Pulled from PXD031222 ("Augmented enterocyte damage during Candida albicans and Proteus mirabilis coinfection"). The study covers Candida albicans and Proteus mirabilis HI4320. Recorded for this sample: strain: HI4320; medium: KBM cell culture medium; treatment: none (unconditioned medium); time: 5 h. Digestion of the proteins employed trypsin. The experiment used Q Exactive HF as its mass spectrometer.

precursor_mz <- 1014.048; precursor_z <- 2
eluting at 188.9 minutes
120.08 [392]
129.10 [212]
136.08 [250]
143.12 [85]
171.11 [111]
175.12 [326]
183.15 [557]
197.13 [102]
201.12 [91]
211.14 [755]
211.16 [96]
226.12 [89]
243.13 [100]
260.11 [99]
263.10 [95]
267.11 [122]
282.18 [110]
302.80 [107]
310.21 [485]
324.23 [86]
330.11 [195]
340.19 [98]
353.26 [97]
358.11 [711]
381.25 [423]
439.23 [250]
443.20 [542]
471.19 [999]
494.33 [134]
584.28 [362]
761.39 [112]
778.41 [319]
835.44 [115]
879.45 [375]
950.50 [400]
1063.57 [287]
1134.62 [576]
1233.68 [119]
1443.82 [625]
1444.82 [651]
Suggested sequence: C[+39.9949]DVILPLVAIATPIEYTR 0.70; anything else 0.30
Peak labels:
- immonium Y, 136.08
- internal-VA-CO, 143.12
- internal-VA, 171.11
- y1, 175.12
- internal-LP-CO, 183.15
- internal-LP, 211.14
- internal-IE, 243.13
- internal-PLV, 310.21
- internal-ILP, 324.23
- a3, 330.11
- internal-PIE, 340.19
- b3, 358.11
- internal-PLVA, 381.25
- y3, 439.23
- a4, 443.20
- b4, 471.19
- internal-PLVAI, 494.33
- b5, 584.28
- y6-NH3, 761.39
- y6, 778.41
- y7, 879.45
- y8, 950.50
- y9, 1063.57
- y10, 1134.62
- y11, 1233.68
- y13, 1443.82
- y13 iso1, 1444.82